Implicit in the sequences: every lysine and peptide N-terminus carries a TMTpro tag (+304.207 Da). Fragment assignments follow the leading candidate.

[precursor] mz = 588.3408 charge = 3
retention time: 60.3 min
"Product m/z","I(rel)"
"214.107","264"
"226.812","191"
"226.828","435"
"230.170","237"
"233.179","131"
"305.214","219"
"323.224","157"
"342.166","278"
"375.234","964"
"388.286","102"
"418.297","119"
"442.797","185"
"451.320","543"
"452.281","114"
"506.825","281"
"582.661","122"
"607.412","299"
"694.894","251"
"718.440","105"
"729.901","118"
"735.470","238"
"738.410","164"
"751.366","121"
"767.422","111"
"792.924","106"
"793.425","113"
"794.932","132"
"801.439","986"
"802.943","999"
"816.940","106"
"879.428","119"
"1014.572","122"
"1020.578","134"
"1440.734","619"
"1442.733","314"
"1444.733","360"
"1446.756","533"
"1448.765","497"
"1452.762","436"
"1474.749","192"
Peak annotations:
y3 +SLR	375.23
y6 +FND	751.37
y7 +Q	879.43
b1 +F	452.28
b2++ +K	442.80
b3++ +Q	506.83
b6++ +FND	694.89
b7++ +S	738.41
b7-NH3++	729.90
precursor-NH3+++	582.66
cleaved tag	305.21
Proposed peptide: FKQFNDSLR
Confidence in the match: almost certain, 99%
PTMs: only the fixed ones; Molecular formula: C68[13C]14H129N17[15N]4O21; Intensity explained: 23%; Bonds covered: 5 of 8; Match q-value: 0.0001; Precursor neutral mass: 1762.001 Da

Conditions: Digestion was done with trypsin. The mass spectrometer used for acquisition was Orbitrap Fusion Lumos.